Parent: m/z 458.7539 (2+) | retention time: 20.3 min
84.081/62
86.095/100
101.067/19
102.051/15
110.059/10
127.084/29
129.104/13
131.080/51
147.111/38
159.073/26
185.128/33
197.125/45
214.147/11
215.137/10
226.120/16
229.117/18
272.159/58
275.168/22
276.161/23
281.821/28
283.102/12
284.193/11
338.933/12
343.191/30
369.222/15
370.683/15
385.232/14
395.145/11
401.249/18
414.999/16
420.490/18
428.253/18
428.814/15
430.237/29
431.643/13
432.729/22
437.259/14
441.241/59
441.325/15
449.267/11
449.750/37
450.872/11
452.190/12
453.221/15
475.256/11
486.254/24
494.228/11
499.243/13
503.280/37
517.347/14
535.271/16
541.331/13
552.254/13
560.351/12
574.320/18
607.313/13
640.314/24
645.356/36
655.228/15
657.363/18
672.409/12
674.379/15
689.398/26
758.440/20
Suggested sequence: SALAVAEQK
Chance of being right: 90%
Molecular formula: C39H69N11O14; Precursor mass error: -10.1 ppm; Intensity explained: 35%; Neutral mass: 915.493 Da
Fragment assignments:
| m/z | ion |
|---|---|
| 84.081 | K-NH3 immonium |
| 86.095 | L/I immonium |
| 129.104 | y1-H2O+ |
| 131.080 | a2+ |
| 147.111 | y1+ |
| 272.159 | b3+ |
| 275.168 | y2+ |
| 343.191 | b4+ |
| 449.750 | parent-H2O++ |
| 475.256 | y4+ |
| 574.320 | y5+ |
| 645.356 | y6+ |
| 758.440 | y7+ |

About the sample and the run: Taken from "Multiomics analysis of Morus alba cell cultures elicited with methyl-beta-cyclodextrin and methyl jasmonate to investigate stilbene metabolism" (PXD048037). Sampled organism(s): Morus alba. Experimental condition: material: suspension culture cells; extract: total protein, phenol extraction, tryptic digest. The protease here was trypsin. Instrument used: 6550 iFunnel Q-TOF LC/MS. Fragmentation used: CID.